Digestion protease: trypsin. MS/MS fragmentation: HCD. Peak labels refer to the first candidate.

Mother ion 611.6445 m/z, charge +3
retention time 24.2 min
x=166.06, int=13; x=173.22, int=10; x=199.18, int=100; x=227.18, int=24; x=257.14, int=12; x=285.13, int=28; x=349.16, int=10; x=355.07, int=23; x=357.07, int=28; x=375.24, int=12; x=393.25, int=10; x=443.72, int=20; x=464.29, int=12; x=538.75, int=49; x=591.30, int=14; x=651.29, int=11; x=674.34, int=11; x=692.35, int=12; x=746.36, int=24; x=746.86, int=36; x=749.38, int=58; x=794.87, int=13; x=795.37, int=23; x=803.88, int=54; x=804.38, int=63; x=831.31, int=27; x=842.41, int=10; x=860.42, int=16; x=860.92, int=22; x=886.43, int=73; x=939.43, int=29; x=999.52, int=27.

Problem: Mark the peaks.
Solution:
199.18	a2
886.43	y8
804.38	y15(2+) 13C
749.38	y7
803.88	y15(2+)
746.86	y14(2+) 13C
999.52	y9
746.36	y14(2+)
227.18	b2
795.37	y15-NH3(2+)
860.92	y16(2+) 13C
443.72	y8(2+)
860.42	y16(2+)
591.30	y5
794.87	y15-H2O(2+)
692.35	y6
375.24	y3
674.34	y12(2+)

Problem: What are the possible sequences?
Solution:
1. LLDSGGQYLHGTTDVTR (confident)

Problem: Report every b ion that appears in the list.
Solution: b2.

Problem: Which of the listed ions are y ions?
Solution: y3, y5, y6, y7, y8, y9, y12, y14, y15 and y16.